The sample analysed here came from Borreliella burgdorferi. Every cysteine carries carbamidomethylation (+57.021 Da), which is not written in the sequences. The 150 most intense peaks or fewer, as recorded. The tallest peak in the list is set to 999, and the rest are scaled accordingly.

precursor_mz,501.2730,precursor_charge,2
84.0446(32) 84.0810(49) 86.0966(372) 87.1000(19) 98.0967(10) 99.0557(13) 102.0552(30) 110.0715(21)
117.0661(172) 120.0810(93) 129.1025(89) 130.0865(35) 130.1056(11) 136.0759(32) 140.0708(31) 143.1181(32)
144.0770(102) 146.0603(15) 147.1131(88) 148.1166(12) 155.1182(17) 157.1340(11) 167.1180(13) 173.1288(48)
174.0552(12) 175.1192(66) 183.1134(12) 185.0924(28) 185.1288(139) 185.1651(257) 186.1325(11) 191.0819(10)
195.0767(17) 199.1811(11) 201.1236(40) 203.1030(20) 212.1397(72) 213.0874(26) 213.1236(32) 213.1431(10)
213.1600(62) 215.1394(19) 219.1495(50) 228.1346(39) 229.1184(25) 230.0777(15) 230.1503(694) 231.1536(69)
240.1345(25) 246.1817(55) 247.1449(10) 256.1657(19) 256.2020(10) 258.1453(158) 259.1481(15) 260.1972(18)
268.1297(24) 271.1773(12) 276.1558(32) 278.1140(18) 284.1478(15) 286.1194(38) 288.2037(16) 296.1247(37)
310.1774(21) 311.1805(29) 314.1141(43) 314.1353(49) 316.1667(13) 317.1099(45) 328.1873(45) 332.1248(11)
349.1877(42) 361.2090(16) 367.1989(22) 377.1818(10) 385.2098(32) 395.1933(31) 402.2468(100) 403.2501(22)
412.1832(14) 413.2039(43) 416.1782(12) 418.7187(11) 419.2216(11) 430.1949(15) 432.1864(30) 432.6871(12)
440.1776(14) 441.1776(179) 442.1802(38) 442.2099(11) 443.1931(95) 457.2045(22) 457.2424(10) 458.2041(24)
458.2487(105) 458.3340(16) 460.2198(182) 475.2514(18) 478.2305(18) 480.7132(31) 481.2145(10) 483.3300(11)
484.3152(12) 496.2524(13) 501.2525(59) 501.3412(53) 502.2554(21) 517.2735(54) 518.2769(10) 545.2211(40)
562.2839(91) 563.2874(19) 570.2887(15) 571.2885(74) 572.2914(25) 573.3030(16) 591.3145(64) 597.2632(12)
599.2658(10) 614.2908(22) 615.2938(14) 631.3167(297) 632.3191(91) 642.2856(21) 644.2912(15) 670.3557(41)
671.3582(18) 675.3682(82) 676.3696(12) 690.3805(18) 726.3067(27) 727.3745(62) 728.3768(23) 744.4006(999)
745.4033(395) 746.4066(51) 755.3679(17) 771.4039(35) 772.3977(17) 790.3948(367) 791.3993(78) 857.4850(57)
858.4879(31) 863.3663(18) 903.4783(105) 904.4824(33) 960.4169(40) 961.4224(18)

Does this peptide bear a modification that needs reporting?
Yes. Modification(s): phosphorylation on Y5.

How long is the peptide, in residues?
Length: 7 residues.

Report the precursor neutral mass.
1000.531 Da = 2 × (m/z − 1.00728).

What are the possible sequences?
KELKY[Phospho]LK
Confidence: 95%

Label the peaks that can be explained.
y1 +K = 147.1131; y2 +L = 260.1972; y4 +KY[Phospho] = 631.3167; y4^2 = 316.1667; y5 +L = 744.4006; b2 +KE = 258.1453; y1-18 = 129.1025; y1-17 = 130.0865; y4-17 = 614.2908; y5-17 = 727.3745; b2-18 = 240.1345; b6-18^2 = 419.2216; a2 = 230.1503; immonium E-18 = 84.0446; immonium K-17 = 84.0810; immonium L/I = 86.0966; immonium E = 102.0552; immonium Y = 136.0759; immonium L/I isotope = 87.1000; y1-18 isotope = 130.1056; y1 isotope = 148.1166; a2 isotope = 231.1536; b2 isotope = 259.1481; y4-17 isotope = 615.2938; y4 isotope = 632.3191; y5-17 isotope = 728.3768; y5 isotope = 745.4033; y5 2nd isotope = 746.4066

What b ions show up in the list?
b2.

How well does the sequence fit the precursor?
That is an error of -4.4 ppm, since the calculated m/z is 501.2752.